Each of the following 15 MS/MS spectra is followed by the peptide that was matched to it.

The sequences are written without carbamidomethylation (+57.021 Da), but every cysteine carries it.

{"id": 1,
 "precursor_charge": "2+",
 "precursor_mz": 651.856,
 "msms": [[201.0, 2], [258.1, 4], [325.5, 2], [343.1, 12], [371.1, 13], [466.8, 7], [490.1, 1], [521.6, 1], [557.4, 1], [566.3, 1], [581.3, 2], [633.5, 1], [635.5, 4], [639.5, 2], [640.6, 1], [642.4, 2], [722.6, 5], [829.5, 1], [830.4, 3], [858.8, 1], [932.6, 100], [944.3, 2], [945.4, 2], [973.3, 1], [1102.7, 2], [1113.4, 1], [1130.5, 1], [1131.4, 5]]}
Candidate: AEGIPLSPYTVR - 90%
Explained peaks: {"b2": 201.0, "b3": 258.1, "a4": 343.1, "b4": 371.1, "y8 2+": 466.8, "b6": 581.3, "y5": 635.5, "y6": 722.6, "y8": 932.6, "y10": 1102.7}

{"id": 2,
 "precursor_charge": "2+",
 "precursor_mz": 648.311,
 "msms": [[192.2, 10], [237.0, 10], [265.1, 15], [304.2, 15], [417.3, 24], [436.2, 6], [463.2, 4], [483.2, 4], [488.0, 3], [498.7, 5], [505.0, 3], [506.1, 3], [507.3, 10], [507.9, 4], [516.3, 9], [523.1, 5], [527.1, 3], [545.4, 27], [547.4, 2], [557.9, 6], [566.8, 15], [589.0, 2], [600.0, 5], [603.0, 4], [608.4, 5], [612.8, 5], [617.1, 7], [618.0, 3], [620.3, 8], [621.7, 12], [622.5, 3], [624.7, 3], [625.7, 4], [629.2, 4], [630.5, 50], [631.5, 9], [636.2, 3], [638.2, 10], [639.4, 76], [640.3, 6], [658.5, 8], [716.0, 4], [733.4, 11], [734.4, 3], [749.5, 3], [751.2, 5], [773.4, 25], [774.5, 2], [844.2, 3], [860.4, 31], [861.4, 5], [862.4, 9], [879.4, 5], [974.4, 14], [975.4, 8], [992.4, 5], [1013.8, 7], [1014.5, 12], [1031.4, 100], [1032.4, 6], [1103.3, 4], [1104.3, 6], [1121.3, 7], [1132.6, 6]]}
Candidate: YTGNSDLQLER - 99%
Explained peaks: {"a2": 237.0, "b2": 265.1, "y2": 304.2, "y3": 417.3, "b4": 436.2, "y9-H2O 2+": 507.3, "y9 2+": 516.3, "b5": 523.1, "y4": 545.4, "y10 2+": 566.8, "b6-H2O": 620.3, "b6": 638.2, "p-H2O 2+": 639.4, "y5": 658.5, "b7": 751.2, "y6": 773.4, "y6 isotope": 774.5, "y7": 860.4, "b8-NH3": 862.4, "b8": 879.4, "y8": 974.4, "b9": 992.4, "y9-NH3": 1014.5, "y9": 1031.4, "y9 isotope": 1032.4, "y10": 1132.6}

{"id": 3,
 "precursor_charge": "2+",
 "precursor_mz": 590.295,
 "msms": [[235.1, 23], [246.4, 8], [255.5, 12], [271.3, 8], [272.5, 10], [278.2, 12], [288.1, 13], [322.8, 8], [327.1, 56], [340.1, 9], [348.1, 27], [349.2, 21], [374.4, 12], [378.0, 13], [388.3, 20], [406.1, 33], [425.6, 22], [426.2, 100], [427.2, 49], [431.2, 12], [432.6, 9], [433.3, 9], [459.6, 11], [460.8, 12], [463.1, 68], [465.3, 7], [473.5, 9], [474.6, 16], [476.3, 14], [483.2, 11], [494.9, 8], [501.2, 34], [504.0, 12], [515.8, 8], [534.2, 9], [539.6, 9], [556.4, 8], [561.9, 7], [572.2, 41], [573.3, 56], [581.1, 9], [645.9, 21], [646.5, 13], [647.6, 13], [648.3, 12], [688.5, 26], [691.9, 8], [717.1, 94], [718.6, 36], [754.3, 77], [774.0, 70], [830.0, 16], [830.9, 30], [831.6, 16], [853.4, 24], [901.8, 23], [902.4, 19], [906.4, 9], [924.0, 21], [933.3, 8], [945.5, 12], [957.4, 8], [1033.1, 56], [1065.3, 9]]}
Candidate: (+42.01)-AAAAVYGAGGAMK - 99%
Explained peaks: {"y2": 278.2, "b4": 327.1, "y4": 406.1, "b5": 426.2, "y5": 463.1, "y6": 534.2, "p-H2O 2+": 581.1, "b8": 717.1, "y8": 754.3, "y9": 853.4, "b11": 902.4}

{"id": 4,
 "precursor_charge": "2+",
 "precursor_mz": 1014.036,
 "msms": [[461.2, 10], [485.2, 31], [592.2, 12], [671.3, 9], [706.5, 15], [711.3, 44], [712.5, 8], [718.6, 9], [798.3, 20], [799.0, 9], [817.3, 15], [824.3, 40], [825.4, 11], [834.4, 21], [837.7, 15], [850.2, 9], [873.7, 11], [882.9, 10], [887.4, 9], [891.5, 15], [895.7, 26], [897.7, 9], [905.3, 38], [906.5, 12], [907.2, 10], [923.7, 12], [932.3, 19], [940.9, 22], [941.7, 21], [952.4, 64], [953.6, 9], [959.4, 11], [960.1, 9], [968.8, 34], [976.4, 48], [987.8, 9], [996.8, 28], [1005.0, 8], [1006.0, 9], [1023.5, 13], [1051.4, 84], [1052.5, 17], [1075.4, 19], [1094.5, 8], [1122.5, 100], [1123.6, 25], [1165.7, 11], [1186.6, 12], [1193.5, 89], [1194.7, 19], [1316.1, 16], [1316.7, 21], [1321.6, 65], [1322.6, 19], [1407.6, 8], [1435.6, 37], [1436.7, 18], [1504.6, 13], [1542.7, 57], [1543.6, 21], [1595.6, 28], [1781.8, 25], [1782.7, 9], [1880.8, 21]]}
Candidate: SQLRPEIQVAAQNCWVK - 99%
Explained peaks: {"b4": 485.2, "y4": 592.2, "b6": 711.3, "b14 2+": 798.3, "y6-NH3": 817.3, "b7": 824.3, "b7 isotope": 825.4, "y6": 834.4, "y7-H2O": 887.4, "b15 2+": 891.5, "y7": 905.3, "y7 isotope": 906.5, "b16 2+": 940.9, "b8": 952.4, "y8-NH3": 959.4, "y8": 976.4, "p-H2O 2+": 1005.0, "a9": 1023.5, "b9": 1051.4, "b9 isotope": 1052.5, "y9": 1075.4, "a10": 1094.5, "b10": 1122.5, "b10 isotope": 1123.6, "b11": 1193.5, "b11 isotope": 1194.7, "y11": 1316.7, "b12": 1321.6, "b12 isotope": 1322.6, "a13": 1407.6, "b13": 1435.6, "b13 isotope": 1436.7, "y13": 1542.7, "y13 isotope": 1543.6, "b14": 1595.6, "b15": 1781.8, "b15 isotope": 1782.7, "b16": 1880.8}

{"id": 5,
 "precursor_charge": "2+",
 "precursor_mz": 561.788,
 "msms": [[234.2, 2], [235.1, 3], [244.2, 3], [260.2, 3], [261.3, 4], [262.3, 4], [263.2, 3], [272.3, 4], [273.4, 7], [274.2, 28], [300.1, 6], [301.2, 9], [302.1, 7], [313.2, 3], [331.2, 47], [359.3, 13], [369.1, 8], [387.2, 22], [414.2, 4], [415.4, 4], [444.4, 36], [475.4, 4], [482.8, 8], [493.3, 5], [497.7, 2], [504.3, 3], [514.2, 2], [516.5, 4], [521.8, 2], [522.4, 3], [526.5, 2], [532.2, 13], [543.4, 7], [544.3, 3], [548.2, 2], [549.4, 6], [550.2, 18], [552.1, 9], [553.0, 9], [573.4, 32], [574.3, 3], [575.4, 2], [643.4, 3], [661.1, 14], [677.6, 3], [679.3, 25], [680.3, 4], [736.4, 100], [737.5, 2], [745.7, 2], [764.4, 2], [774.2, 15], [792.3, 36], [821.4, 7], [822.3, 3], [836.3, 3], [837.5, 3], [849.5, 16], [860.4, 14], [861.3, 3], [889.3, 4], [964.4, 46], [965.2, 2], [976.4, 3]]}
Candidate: SADLYELPSK - 99%
Explained peaks: {"y2": 234.2, "b3": 274.2, "y3-H2O": 313.2, "y3": 331.2, "a4": 359.3, "b4": 387.2, "y4": 444.4, "b5-H2O": 532.2, "b5": 550.2, "y5": 573.4, "y5 isotope": 574.3, "b6-H2O": 661.1, "b6": 679.3, "b6 isotope": 680.3, "y6": 736.4, "y6 isotope": 737.5, "b7-H2O": 774.2, "b7": 792.3, "y7": 849.5, "b8": 889.3, "y8": 964.4, "y8 isotope": 965.2, "b9": 976.4}

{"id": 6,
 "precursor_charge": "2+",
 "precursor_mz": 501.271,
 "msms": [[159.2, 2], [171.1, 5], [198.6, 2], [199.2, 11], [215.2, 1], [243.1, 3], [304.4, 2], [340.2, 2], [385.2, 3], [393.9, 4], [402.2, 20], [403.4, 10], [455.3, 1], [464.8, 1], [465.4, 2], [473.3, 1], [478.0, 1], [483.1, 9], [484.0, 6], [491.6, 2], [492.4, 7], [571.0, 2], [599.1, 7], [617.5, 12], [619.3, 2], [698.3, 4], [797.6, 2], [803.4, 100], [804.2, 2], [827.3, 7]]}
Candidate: VVWDVVER - 99%
Explained peaks: {"a2": 171.1, "b2": 199.2, "y2": 304.4, "y6 2+": 402.2, "p-H2O 2+": 492.4, "y5": 617.5, "b6": 698.3, "y6": 803.4, "b7": 827.3}

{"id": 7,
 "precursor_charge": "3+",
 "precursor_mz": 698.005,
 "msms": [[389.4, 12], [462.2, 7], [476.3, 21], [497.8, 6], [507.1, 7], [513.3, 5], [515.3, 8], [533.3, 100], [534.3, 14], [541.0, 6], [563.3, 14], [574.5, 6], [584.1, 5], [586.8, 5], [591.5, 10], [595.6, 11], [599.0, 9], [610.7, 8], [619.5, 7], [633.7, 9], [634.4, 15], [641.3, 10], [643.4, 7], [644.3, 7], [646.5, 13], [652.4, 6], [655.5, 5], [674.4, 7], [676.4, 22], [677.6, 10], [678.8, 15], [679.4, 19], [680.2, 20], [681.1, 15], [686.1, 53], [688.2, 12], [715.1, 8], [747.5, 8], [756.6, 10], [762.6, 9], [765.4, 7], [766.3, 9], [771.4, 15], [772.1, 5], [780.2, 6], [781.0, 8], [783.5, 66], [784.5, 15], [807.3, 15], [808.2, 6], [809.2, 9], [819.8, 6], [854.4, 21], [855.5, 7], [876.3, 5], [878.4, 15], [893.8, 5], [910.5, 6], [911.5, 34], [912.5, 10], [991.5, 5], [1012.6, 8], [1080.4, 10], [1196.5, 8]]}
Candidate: YKDGVIMASDTGASYGSTLR - 99%
Explained peaks: {"y3": 389.4, "y4": 476.3, "y10 2+": 507.1, "y5-H2O": 515.3, "y5": 533.3, "y5 isotope": 534.3, "b10 2+": 541.0, "b5": 563.3, "b11 2+": 591.5, "y12-H2O 2+": 599.0, "y13-H2O 2+": 634.4, "y13 2+": 643.4, "b13-H2O 2+": 646.5, "b13 2+": 655.5, "b6": 676.4, "b6 isotope": 677.6, "y6-NH3": 679.4, "y15-H2O 2+": 756.6, "b15-H2O 2+": 771.4, "y7": 783.5, "y7 isotope": 784.5, "b7": 807.3, "b7 isotope": 808.2, "b16 2+": 809.2, "y8": 854.4, "y8 isotope": 855.5, "b8": 878.4, "y9": 911.5, "y9 isotope": 912.5, "y10": 1012.6, "b10": 1080.4}

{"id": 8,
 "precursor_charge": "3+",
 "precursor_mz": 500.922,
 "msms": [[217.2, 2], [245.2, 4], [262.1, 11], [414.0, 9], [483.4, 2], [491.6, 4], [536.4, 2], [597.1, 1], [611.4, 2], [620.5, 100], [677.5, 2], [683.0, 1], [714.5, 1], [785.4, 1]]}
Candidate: FNPAGTVIASGSHDK - 90%
Explained peaks: {"y2 or b2": 262.1, "y13 3+": 414.0, "y13 2+ or b13 2+": 620.5}

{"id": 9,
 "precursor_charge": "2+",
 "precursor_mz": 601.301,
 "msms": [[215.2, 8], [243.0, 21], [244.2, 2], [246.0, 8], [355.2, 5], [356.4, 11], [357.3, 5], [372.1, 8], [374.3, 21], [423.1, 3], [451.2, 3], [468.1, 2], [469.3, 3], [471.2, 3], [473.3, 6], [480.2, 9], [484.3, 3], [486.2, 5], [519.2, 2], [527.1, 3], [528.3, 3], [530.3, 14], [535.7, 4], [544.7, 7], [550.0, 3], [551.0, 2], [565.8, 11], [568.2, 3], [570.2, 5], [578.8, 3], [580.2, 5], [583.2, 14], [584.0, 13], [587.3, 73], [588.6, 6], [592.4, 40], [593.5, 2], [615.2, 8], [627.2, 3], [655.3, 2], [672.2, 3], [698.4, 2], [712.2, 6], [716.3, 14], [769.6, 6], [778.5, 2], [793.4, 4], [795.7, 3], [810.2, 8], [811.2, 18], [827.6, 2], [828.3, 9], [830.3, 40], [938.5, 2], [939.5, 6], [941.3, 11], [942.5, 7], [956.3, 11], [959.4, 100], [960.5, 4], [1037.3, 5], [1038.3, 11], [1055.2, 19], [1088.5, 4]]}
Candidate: LEENEGGVQVK - 99%
Explained peaks: {"a2": 215.2, "b2": 243.0, "y2": 246.0, "b3": 372.1, "y3": 374.3, "b4-H2O": 468.1, "b4-NH3": 469.3, "y4": 473.3, "y9 2+": 480.2, "b4": 486.2, "y5": 530.3, "y10 2+": 544.7, "y6-NH3": 570.2, "y6": 587.3, "p-H2O 2+": 592.4, "b5": 615.2, "b6": 672.2, "y7-H2O": 698.4, "b7-NH3": 712.2, "y7": 716.3, "b8-NH3": 811.2, "b8": 828.3, "y8": 830.3, "y9-H2O": 941.3, "y9-H2O isotope": 942.5, "b9": 956.3, "y9": 959.4, "y9 isotope": 960.5, "b10-H2O": 1037.3, "y10": 1088.5}

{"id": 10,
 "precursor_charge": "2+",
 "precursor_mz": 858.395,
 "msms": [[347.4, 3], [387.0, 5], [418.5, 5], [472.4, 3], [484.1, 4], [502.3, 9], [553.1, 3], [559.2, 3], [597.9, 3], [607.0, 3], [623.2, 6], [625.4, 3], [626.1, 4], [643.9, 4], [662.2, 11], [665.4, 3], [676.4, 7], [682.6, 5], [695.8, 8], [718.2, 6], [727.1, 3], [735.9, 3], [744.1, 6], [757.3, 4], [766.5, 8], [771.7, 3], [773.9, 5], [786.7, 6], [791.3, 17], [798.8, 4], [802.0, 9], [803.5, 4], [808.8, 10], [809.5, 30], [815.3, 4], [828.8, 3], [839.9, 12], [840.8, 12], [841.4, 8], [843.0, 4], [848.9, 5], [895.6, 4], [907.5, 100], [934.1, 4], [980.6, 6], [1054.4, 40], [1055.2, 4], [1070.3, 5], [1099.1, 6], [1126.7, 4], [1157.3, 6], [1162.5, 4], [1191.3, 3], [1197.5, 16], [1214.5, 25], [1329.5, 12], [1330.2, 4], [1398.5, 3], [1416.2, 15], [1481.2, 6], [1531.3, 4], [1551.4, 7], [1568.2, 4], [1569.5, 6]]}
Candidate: IADSDCFPQYTASLK - 99%
Explained peaks: {"y3": 347.4, "b4": 387.0, "b5-H2O": 484.1, "b5": 502.3, "b6": 662.2, "y13 2+": 766.5, "b7-H2O": 791.3, "y14 2+": 802.0, "b7": 809.5, "y8": 907.5, "y9": 1054.4, "y9 isotope": 1055.2, "b10": 1197.5, "y10": 1214.5, "y11": 1329.5, "y12-H2O": 1398.5, "b14": 1569.5}

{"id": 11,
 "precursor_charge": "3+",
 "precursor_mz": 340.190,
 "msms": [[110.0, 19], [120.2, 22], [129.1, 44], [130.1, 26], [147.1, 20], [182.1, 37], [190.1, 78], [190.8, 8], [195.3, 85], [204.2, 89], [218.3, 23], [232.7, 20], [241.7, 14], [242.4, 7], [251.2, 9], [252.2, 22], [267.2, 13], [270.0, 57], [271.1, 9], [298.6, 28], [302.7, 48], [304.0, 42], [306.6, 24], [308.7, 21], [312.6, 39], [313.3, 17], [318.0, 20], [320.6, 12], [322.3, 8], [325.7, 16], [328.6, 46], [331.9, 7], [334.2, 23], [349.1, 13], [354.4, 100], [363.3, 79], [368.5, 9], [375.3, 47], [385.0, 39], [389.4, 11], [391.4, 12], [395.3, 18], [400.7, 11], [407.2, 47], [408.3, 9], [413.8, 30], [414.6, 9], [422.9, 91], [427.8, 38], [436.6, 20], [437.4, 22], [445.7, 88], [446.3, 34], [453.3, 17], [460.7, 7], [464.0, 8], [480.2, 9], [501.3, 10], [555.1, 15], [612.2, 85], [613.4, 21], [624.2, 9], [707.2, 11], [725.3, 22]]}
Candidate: RLHGCTFK - 98%
Explained peaks: {"imm. H": 110.0, "imm. F": 120.2, "a1": 129.1, "y1": 147.1, "b3 2+": 204.2, "b4 2+": 232.7, "b2-H2O": 252.2, "b2": 270.0, "y5 2+": 306.6, "b5 2+": 312.6, "p-H2O 3+": 334.2, "b6 2+": 363.3, "y6 2+": 375.3, "y3": 395.3, "b3": 407.2, "b3 isotope": 408.3, "b7 2+": 436.6, "b4": 464.0, "y4": 555.1, "y5": 612.2, "y5 isotope": 613.4, "b5": 624.2, "b6": 725.3}

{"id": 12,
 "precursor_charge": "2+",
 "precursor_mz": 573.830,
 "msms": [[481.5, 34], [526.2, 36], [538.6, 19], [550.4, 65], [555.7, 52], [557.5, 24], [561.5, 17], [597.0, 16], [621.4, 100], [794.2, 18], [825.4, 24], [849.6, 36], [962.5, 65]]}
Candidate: AILDIADIFR - 99%
Explained peaks: {"b5": 526.2, "y9 2+": 538.6, "y4": 550.4, "y5": 621.4, "b8": 825.4, "y7": 849.6, "y8": 962.5}

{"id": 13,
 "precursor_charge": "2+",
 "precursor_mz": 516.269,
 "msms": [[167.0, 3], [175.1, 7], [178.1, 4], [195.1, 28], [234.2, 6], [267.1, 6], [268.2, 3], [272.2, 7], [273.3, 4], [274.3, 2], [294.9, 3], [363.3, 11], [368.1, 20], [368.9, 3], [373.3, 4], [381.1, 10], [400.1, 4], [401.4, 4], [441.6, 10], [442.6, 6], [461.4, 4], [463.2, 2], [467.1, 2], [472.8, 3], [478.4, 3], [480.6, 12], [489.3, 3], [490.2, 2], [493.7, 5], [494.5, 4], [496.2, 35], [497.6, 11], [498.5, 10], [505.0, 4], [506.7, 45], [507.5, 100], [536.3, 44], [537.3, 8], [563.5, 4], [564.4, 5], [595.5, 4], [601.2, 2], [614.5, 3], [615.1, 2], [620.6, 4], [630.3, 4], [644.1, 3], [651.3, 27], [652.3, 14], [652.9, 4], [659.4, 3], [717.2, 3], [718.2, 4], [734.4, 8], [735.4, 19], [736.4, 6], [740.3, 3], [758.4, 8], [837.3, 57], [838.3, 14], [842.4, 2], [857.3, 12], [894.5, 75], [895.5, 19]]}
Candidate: HGWDYVVR - 99%
Explained peaks: {"a2": 167.0, "y1": 175.1, "b2": 195.1, "y3": 373.3, "b3": 381.1, "b4": 496.2, "p-H2O 2+": 507.5, "y4": 536.3, "y4 isotope": 537.3, "y5": 651.3, "y5 isotope": 652.3, "b5": 659.4, "b6-H2O": 740.3, "b6": 758.4, "y6": 837.3, "y6 isotope": 838.3, "b7": 857.3, "y7": 894.5, "y7 isotope": 895.5}

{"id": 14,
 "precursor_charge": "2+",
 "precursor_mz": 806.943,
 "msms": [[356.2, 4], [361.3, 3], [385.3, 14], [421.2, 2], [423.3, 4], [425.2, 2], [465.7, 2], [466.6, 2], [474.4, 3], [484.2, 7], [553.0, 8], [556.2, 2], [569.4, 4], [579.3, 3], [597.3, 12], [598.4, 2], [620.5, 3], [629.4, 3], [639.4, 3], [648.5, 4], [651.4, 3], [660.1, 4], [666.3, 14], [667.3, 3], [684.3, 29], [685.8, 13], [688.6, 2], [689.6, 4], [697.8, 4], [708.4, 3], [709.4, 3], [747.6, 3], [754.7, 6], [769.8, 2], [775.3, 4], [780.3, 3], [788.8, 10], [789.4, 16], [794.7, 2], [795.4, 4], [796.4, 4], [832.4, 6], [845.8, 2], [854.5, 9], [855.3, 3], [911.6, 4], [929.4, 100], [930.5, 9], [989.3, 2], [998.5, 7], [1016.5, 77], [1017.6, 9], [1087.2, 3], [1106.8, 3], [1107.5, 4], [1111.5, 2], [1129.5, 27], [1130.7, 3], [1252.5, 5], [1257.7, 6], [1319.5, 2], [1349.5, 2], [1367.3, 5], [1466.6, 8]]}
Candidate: LELQLSPGDSVIDVK - 99%
Explained peaks: {"b3": 356.2, "y3": 361.3, "b4": 484.2, "b5-H2O": 579.3, "b5": 597.3, "b5 isotope": 598.4, "y12 2+": 629.4, "b6-H2O": 666.3, "b6": 684.3, "y13 2+": 685.8, "y7": 775.3, "y8": 832.4, "y9": 929.4, "y9 isotope": 930.5, "y10-H2O": 998.5, "y10": 1016.5, "y10 isotope": 1017.6, "y11": 1129.5, "y11 isotope": 1130.7, "b12": 1252.5, "y12": 1257.7, "b14": 1466.6}

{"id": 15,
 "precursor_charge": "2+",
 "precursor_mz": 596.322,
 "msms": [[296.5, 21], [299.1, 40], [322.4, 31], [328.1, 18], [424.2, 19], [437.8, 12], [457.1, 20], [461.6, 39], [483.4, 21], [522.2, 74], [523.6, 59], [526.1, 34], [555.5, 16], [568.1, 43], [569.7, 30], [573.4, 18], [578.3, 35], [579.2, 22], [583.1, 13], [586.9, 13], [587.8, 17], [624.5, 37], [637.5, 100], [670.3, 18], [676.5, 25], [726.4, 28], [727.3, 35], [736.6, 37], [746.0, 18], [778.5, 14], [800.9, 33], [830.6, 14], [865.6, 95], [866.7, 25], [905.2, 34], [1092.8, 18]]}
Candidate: VGGIEVDSLFR - 99%
Explained peaks: {"y2": 322.4, "b6": 555.5, "y5": 637.5, "y6": 736.6, "y7": 865.6, "y7 isotope": 866.7, "y10": 1092.8}

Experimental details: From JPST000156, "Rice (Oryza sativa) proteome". Source species: Oryza sativa. The digesting enzyme was trypsin. Instrument of acquisition: LTQ Orbitrap. MS2 resolution: low (0.5 m/z tolerance).